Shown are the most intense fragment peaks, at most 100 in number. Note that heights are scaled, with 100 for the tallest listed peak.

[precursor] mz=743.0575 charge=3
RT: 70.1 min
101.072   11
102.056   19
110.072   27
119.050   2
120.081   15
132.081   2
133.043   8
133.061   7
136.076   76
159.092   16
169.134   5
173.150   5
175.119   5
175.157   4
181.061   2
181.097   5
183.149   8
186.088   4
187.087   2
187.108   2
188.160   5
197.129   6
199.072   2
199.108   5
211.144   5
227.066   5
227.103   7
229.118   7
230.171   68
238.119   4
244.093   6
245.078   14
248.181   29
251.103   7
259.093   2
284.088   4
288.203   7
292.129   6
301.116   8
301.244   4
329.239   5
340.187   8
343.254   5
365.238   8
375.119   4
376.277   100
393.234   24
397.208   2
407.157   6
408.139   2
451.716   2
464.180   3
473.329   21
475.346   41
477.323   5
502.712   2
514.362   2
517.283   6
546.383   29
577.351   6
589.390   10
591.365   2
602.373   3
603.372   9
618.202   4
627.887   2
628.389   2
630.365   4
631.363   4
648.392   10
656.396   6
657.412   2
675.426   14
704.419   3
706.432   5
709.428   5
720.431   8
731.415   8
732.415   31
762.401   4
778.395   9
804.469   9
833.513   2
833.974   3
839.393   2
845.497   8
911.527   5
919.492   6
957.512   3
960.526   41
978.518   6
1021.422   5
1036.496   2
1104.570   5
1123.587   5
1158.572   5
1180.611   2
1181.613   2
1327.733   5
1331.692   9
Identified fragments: 101.07 is Q immonium, 102.06 is E immonium, 136.08 is Y immonium, 183.15 is int PL-CO, 186.09 is int GQ, 211.14 is int PL, 227.07 is int DE-H2O, 229.12 is int ID, 230.17 is tag ion, 244.09 is int QD, 245.08 is int DE, 259.09 is int EE, 301.12 is int GQD, 340.19 is int PLE, 365.24 is a1, 376.28 is y1, 393.23 is b1, 464.18 is int DYGQ, 475.35 is y2, 546.38 is y3, 603.37 is b3, 657.41 is y4-H2O, 675.43 is y4, 704.42 is a4, 732.42 is b4, 804.47 is y5, 845.50 is b5, 919.49 is y6, 960.53 is b6, 1104.57 is y8, 1123.59 is b7, 1180.61 is b8, 1181.61 is b8 13C
Candidate: [TMT6plex]-YPLEIDYGQDEEAVK[TMT6plex] [secure, 99%]
Mods: a TMT 6/10/11-plex tag on the N-terminus and a TMT 6/10/11-plex tag on K15
Monoisotopic mass: 2226.1462 Da
Intensity explained: 59%
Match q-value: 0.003
Protein: Poly [ADP-ribose] polymerase (PARP1, A0A669EU31)
Neutral mass: 2226.151 Da
Residues whose order the peaks leave open: P2-L3

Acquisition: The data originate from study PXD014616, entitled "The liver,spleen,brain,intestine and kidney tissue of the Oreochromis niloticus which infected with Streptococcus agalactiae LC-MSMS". The specimen is from Oreochromis niloticus niloticus. Sample details: fraction: 5. Proteolytic enzyme: trypsin. The peptide ions were fragmented by HCD; the mass spectrometer was Q Exactive.